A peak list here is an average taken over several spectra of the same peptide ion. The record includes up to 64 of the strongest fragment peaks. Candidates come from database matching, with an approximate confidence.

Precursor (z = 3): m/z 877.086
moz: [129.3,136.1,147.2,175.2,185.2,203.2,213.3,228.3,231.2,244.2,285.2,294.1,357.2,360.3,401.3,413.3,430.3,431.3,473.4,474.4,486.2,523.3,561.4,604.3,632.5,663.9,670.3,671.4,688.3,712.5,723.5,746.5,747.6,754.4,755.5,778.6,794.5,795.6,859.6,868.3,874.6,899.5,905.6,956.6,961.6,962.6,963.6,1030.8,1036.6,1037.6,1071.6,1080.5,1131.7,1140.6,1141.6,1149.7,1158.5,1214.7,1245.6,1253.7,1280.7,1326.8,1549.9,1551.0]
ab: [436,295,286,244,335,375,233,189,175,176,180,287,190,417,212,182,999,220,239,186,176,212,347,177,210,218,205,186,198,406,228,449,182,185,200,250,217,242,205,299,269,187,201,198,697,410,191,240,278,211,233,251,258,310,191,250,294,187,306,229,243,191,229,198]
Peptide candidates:
#1 AINSHFNDGDSILNGISQNAMPASR | confident, 99%
Calculated monoisotopic mass: 2628.2351 Da
Explained intensity: 44%
Backbone bonds with an ion: 17 of 24
Order not shown by the fragments: A1-I2, N3-H5, N7-D8, P22-S24
Labelled peaks: 175.2 (y1); 185.2 (b2); 244.2 (y2-18); 413.3 (y4-17); 430.3 (y4); 431.3 (y4 isotope); 523.3 (b5); 561.4 (y5); 632.5 (y6); 670.3 (b6); 746.5 (y7); 747.6 (y7 isotope); 778.6 (b15^2+); 874.6 (y8); 899.5 (b8); 956.6 (b9); 961.6 (y9); 962.6 (y9 isotope); 1071.6 (b10); 1131.7 (y11); 1140.6 (b11-18); 1158.5 (b11); 1245.6 (y12); 1253.7 (b12-18)

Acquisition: The biological material was derived from Zea mays. Fragmentation was done with HCD. Fragment tolerance: 0.5 m/z.